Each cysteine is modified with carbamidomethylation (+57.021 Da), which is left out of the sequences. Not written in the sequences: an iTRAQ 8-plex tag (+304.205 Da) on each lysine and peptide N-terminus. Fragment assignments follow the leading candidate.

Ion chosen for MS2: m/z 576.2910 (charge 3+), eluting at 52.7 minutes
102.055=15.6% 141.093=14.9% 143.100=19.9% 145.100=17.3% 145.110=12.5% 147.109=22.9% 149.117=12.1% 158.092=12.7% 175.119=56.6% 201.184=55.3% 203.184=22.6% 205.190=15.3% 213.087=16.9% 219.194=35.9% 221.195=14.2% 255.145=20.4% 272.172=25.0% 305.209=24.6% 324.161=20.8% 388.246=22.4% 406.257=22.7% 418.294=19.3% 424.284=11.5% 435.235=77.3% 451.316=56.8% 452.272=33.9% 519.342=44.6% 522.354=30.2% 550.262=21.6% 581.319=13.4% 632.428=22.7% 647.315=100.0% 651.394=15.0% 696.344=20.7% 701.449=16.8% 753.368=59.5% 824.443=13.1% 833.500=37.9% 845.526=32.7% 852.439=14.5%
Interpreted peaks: imm(E) at 102.06; y1-NH3 at 158.09; y1 at 175.12; int(DP) at 213.09; y2-NH3 at 255.15; y2 at 272.17; y5++ at 324.16; a1 at 424.28; y3 at 435.24; y4 at 550.26; b2 at 581.32; y5 at 647.32; b3 at 696.34; b4 at 753.37; a5 at 824.44; b5 at 852.44
Assignment: FEDGVLDPDYPR
Match confidence: 99%
Mods: only the fixed ones
Share of listed intensity explained: 45%
Bonds covered: 9 of 11
Protein: Vitronectin (VTN, P04004)
Position in protein: 230-241
Taxon: Homo sapiens
Stretches of unproven order: F1-E2, L6-D7

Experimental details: The sample is from Homo sapiens. Experimental condition: material: uterosacral ligament connective tissue. Proteins were subjected to digestion with trypsin. These spectra were measured on Q Exactive.